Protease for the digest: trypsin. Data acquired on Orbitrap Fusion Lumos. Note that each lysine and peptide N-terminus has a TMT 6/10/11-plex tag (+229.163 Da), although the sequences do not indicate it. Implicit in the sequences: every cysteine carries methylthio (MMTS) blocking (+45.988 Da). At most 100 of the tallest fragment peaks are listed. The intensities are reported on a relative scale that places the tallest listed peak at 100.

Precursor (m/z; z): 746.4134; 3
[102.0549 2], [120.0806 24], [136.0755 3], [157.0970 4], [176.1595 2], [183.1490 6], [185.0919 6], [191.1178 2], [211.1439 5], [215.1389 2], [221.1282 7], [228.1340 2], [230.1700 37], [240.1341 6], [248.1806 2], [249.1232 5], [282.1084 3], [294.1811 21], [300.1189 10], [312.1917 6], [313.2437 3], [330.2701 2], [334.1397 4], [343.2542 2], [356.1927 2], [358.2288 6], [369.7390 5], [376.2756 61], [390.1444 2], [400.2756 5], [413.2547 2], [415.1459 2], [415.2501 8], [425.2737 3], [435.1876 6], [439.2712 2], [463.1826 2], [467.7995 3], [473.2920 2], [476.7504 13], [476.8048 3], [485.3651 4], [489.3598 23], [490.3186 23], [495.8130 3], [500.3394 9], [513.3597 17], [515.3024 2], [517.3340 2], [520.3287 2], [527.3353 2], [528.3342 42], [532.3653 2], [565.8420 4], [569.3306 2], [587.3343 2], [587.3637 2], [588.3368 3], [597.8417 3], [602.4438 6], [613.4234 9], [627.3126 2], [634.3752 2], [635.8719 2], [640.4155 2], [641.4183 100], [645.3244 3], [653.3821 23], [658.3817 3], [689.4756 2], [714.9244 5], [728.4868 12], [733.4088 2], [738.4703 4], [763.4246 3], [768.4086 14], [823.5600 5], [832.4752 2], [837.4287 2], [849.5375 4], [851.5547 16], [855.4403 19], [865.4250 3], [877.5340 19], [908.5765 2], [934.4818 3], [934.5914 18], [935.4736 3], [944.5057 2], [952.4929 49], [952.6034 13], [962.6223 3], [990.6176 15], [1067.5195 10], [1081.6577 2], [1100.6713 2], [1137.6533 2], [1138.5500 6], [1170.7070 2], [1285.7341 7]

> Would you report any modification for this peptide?
The answer is no.

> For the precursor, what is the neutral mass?
2236.218 Da [(m/z − 1.00728) × 3].

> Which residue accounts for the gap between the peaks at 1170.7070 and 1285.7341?
That is a gap of 115.0271, so it matches aspartate (D) (residue mass 115.0269).

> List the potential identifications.
QGLLPLTFADPSDYNK - secure

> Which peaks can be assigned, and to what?
y1 at 376.28 | y2 at 490.32 | y3 at 653.38 | y4 at 768.41 | y5 at 855.44 | y6 at 952.49 | y6++ at 476.75 | y7 at 1067.52 | y8 at 1138.55 | b1 at 358.23 | b2 at 415.25 | b3 at 528.33 | b4 at 641.42 | b5 at 738.47 | b6 at 851.55 | b7 at 952.60 | b9 at 1170.71 | b10 at 1285.73 | y2-NH3 at 473.29 | y5-H2O at 837.43 | y6-H2O at 934.48 | y6-NH3 at 935.47 | b7-H2O at 934.59 | b8-H2O at 1081.66 | a3 at 500.34 | a4 at 613.42 | a6 at 823.56 | PS-CO internal at 157.10 | LP-CO internal at 183.15 | PS internal at 185.09 | LP internal at 211.14 | LT internal at 215.14 | TF-CO internal at 221.13 | TF internal at 249.12 | DPS-H2O internal at 282.11 | PLT-H2O internal at 294.18 | DPS internal at 300.12 | PLT internal at 312.19 | FAD internal at 334.14 | DPSD internal at 415.15 | LPLT internal at 425.27 | TFAD internal at 435.19 | PSDY internal at 463.18 | PLTFAD internal at 645.32 | Imm-F at 120.08 | Imm-Y at 136.08 | cleaved tag at 230.17